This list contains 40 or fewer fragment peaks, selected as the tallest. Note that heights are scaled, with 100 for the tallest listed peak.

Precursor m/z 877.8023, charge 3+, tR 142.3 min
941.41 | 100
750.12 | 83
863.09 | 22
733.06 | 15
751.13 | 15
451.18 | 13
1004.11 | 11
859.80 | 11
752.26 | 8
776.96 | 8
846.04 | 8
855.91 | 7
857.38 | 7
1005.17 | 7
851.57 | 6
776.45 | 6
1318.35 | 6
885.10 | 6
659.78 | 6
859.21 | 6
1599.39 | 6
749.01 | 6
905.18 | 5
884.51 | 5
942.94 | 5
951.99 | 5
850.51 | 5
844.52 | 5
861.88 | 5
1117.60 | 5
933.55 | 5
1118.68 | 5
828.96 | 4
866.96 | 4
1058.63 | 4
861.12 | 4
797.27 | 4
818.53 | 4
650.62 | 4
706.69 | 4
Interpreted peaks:
* 451.18 = y1+
* 650.62 = b10-H2O++
* 659.78 = b10++
* 706.69 = y10++
* 733.06 = b4+ or b11++
* 750.12 = y4+
* 751.13 = y4+ 13C
* 776.96 = b12++
* 863.09 = y5+
* 905.18 = b6+
* 941.41 = b15++
* 1004.11 = b7+
* 1005.17 = b7+ 13C
* 1318.35 = b10+
Interpretation: [TMTpro]-DTVITAVNTVM[Oxidation]SSEIPSDK[TMTpro] 99%
Modifications: a TMTpro tag on the N-terminus, oxidation on M11 and a TMTpro tag on K19; Elemental formula: C100[13C]14H193N23[15N]4O40S; Calculated monoisotopic mass: 2630.3970 Da; Backbone bonds with an ion: 8 of 18; Neutral mass: 2630.385 Da; Stretches of unproven order: D1-A6, N8-T9, M11-S12, S13-E14, P16-D18

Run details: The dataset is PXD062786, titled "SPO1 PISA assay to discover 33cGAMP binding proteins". The sample was prepared from Bacillus phage SPO1. Conditions of this sample: material: phage-infected cell lysate; extract: soluble protein after heat treatment (PISA); multiplexed conditions: buffer control, 3′3′-cGAMP 200 µM, 3′3′-cGG 200 µM; heat gradient 48–58 °C. The protein sample was treated with trypsin for digestion. Data were collected with CID fragmentation on Orbitrap Eclipse. MS2 resolution: low (0.5 m/z tolerance).